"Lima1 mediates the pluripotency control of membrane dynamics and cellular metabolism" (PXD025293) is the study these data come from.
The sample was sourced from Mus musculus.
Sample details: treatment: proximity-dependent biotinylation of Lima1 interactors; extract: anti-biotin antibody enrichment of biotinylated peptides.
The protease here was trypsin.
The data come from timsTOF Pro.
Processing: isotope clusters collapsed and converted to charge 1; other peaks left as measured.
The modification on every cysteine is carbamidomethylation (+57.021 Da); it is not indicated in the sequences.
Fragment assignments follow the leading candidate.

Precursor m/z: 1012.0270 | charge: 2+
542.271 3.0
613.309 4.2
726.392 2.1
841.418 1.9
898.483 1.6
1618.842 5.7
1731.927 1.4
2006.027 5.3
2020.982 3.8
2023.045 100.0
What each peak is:
898.48: y8
1618.84: y15
1731.93: y16
542.27: b5
613.31: b6
726.39: b7
841.42: b8
2023.05: p
What it could be:
* GAYIHALDNGLFTLGAPHR, probability 0.90
Formula: C92H139N27O25 | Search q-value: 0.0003 | Observed mass: 2022.039 Da